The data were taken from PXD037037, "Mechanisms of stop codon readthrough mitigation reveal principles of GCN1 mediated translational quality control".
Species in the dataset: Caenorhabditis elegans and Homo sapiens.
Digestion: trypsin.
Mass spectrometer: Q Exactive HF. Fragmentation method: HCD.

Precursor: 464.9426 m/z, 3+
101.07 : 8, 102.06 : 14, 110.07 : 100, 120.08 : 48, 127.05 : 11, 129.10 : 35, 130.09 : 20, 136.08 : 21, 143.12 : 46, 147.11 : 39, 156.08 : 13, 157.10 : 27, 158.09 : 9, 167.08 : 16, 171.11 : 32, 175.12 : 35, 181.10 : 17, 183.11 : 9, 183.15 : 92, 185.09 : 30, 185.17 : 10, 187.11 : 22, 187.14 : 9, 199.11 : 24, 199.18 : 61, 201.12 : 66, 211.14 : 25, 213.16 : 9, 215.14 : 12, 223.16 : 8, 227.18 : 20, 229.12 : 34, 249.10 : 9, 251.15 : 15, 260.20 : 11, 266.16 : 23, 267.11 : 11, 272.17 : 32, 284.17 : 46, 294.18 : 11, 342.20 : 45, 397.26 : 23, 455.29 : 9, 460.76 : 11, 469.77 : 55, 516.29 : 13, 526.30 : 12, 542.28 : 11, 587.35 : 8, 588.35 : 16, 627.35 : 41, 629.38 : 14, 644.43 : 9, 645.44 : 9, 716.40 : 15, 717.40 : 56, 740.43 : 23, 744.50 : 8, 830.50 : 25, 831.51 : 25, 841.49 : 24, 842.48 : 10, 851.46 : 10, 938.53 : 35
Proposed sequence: ILDLPTITEIHK (prob. 99%)
PTMs: none
Theoretical neutral mass: 1391.8024 Da
Bonds covered: 10 of 11
Protein: TAFII55 protein conserved region domain-containing protein (taf-7.2, Q9NEW8)
Residues: 88-99
Protein's organism: Caenorhabditis elegans
Neutral mass: 1391.806 Da
Stretches of unproven order: none
Annotation: y1 (147.11), y2 (284.17), y3 (397.26), y4 (526.30), y5 (627.35), y6 (740.43), y7 (841.49), y8 (938.53), y8++ (469.77), b2 (227.18), b3 (342.20), b4 (455.29), y1-H2O (129.10), y1-NH3 (130.09), y2-H2O (266.16), y8-H2O++ (460.76), a2 (199.18), internal-PTITE (542.28), imm(E) (102.06), imm(H) (110.07)